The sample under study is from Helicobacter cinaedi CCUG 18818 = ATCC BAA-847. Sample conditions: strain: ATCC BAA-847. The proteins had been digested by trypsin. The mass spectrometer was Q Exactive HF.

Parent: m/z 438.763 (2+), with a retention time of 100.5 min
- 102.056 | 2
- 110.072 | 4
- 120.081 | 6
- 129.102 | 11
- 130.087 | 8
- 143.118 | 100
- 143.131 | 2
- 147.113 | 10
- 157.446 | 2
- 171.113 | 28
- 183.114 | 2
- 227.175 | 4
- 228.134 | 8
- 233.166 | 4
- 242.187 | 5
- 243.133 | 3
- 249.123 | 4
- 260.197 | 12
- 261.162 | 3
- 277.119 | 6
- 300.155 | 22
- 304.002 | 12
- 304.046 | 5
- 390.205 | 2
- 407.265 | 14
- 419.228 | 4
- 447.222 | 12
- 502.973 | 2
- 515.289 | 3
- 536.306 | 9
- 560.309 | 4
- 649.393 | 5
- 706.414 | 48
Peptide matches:
1) GLGLEFLK 99%
Chemical formula: C42H69N9O11
Backbone bonds with an ion: 6 of 7
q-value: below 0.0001
From protein: GTPase Obg (obgE, A0AAI8MM32)
Position in protein: 225-232
Species: Helicobacter cinaedi
Stretches of unproven order: G1-L2
Fragment matches: 147.113 [y1]; 260.197 [y2]; 407.265 [y3]; 536.306 [y4]; 649.393 [y5]; 706.414 [y6]; 171.113 [b2]; 228.134 [b3]; 129.102 [y1-H2O]; 130.087 [y1-NH3]; 242.187 [y2-H2O]; 143.118 [a2]; 233.166 [int(FL-CO)]; 243.133 [int(LE)]; 249.123 [int(EF-CO)]; 261.162 [int(FL)]; 277.119 [int(EF)]; 300.155 [int(GLE)]; 390.205 [int(LEF)]; 447.222 [int(GLEF)]; 102.056 [immonium E]; 120.081 [immonium F]